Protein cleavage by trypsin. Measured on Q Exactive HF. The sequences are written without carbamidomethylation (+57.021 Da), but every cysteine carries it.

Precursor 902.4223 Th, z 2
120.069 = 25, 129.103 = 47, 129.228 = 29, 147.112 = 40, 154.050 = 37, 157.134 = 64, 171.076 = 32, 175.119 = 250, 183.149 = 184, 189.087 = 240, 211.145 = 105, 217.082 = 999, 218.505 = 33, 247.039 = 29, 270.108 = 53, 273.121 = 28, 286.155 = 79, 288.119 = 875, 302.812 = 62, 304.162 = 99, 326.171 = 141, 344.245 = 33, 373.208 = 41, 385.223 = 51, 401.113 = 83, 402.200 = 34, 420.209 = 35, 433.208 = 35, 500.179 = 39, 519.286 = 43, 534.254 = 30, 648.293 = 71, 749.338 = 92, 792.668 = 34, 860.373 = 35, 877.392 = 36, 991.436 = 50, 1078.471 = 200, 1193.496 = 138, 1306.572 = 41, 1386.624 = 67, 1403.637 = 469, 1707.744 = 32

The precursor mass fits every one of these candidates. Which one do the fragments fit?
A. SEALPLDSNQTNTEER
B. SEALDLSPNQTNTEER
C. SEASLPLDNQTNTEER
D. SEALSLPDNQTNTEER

Answer A: SEALPLDSNQTNTEER. Match counts for b and y ions: 14 for A, 11 for B, 10 for C and 11 for D.

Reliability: secure
Ions assigned: b2+ = 217.082, b3+ = 288.119, y12+ = 1403.637, y1+ = 175.119, a2+ = 189.087, y9+ = 1078.471, internal-LP-CO = 183.149, internal-PLD = 326.171, y10+ = 1193.496, internal-LP = 211.145, y2+ = 304.162, y6+ = 749.338, y2-H2O+ = 286.155, y5+ = 648.293, y12-NH3+ = 1386.624, b3-H2O+ = 270.108, y8+ = 991.436, y11+ = 1306.572, y7+ = 877.392, y7-NH3+ = 860.373, y3+ = 433.208, y4+ = 534.254